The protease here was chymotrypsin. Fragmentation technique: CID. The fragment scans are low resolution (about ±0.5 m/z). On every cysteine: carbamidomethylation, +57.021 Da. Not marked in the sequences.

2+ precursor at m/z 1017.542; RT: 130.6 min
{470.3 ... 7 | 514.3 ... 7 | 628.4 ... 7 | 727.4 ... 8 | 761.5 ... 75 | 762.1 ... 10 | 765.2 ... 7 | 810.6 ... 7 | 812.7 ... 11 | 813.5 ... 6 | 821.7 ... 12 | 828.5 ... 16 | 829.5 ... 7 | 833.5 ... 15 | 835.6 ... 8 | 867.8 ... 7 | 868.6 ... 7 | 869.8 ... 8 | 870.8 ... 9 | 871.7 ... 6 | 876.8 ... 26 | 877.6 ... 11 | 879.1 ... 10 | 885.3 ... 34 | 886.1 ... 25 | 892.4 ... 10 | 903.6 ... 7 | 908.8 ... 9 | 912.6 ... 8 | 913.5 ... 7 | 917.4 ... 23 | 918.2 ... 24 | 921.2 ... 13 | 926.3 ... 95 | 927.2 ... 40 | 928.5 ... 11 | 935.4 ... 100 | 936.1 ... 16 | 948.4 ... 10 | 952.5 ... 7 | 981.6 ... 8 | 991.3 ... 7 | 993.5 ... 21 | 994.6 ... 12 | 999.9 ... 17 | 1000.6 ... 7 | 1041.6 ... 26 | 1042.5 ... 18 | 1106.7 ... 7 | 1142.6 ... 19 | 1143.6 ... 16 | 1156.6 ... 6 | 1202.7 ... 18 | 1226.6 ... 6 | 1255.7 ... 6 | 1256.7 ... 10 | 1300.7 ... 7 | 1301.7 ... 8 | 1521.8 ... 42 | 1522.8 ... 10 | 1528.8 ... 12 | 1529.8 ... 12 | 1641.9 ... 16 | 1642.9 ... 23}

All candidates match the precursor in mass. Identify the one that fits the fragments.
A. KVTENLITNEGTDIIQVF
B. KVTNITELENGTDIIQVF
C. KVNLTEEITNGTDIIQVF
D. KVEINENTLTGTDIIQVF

Candidate D. Matched b and y ions stand at 10 for A, 11 for B, 12 for C and 15 for D.

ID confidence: 99%
Assigned peaks: b17++ (935.4), b9 (1041.6), y9 (993.5), b10 (1142.6), b9 M+1 (1042.5), b10 M+1 (1143.6), b15 (1641.9), y9 M+1 (994.6), b15++ (821.7), b14 (1528.8), b14 M+1 (1529.8), b8 (928.5), y8 (892.4), y7 (835.6), b12 (1300.7), y10 (1106.7), b4 (470.3), b7-NH3 (810.6)